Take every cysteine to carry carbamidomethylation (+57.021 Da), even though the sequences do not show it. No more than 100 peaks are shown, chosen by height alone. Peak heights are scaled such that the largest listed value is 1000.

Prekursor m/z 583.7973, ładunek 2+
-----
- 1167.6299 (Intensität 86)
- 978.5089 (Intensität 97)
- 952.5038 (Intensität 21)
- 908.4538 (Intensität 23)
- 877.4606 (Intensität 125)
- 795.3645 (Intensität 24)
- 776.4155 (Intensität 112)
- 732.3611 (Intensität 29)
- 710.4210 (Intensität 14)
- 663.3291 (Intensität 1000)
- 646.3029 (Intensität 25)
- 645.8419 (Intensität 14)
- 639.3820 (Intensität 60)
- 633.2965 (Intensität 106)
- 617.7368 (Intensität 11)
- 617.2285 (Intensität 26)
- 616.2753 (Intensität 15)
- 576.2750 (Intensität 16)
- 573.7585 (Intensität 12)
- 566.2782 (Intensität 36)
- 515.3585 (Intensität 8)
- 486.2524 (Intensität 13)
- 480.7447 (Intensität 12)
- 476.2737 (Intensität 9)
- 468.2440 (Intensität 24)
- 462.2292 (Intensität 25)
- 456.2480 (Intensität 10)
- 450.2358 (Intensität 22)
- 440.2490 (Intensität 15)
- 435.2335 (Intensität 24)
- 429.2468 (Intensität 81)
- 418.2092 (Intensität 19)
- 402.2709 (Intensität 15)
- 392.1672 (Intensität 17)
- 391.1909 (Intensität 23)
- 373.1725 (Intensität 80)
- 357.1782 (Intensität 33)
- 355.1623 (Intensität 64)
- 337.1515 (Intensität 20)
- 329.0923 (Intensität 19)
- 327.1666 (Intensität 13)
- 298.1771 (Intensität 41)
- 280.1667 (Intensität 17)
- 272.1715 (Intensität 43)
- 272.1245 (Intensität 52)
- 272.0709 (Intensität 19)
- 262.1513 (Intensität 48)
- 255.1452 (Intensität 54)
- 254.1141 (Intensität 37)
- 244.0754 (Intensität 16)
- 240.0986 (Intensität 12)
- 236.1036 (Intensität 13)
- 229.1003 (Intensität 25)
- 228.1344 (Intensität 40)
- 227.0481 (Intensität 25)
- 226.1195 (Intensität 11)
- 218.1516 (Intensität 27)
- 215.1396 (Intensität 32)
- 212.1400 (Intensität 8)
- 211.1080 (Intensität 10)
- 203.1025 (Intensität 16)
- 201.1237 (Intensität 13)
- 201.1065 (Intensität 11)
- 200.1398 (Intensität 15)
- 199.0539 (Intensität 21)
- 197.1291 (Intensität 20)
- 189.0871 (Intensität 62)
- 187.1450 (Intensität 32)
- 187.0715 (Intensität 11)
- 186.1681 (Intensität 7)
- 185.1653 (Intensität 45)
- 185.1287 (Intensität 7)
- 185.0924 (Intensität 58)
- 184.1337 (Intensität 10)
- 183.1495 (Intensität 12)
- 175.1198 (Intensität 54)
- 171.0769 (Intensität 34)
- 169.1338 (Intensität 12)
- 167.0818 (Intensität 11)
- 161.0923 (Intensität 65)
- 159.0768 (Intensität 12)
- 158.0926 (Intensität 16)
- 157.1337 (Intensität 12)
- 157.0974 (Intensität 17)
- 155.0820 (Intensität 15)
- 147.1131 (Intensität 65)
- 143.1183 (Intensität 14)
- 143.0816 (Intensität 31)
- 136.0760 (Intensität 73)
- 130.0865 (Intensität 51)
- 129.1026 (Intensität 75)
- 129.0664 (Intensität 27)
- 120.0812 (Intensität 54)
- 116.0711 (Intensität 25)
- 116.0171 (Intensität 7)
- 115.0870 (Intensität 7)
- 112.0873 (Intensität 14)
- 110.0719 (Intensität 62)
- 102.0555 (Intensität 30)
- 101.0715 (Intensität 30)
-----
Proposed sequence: TSTTLPMYPR (99%)
PTMs: none | Calculated monoisotopic mass: 1165.5801 Da | Mass error: -0.1 ppm | Backbone bonds with an ion: 8 of 9 | Observed mass: 1165.580 Da | Residues the ladder does not order: T1-S2
Peak assignments:
* 112.0873 = imm. R-NH3
* 136.0760 = imm. Y
* 158.0926 = y1-NH3
* 161.0923 = a2
* 171.0769 = b2-H2O
* 175.1198 = y1
* 185.0924 = int(TT-H2O)
* 187.1450 = int(TL-CO)
* 189.0871 = b2
* 197.1291 = int(TL-H2O)
* 201.1065 = int(PM-CO)
* 203.1025 = int(TT)
* 215.1396 = int(TL)
* 229.1003 = int(PM)
* 255.1452 = y2-NH3
* 272.1245 = b3-H2O
* 272.1715 = y2
* 373.1725 = b4-H2O
* 392.1672 = int(PMY)
* 418.2092 = y3-NH3
* 435.2335 = y3
* 486.2524 = b5-H2O
* 566.2782 = y4
* 646.3029 = y5-NH3
* 663.3291 = y5
* 732.3611 = b7
* 776.4155 = y6
* 877.4606 = y7
* 978.5089 = y8

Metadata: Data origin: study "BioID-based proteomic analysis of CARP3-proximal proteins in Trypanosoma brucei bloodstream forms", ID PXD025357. The sample derives from Trypanosoma brucei. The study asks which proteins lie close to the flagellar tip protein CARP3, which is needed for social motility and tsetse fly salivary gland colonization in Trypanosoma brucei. BioID streptavidin enrichment; short SDS-PAGE single band, reduction, alkylation, in-gel trypsin digest; nanoLC C18 108 min gradient on Q Exactive, positive mode, top-12 data-dependent HCD. The sample: material: cells; time: bloodstream form. Proteolysis: trypsin. Instrument: Q Exactive. Processing: isotope clusters collapsed and converted to charge 1; other peaks left as measured.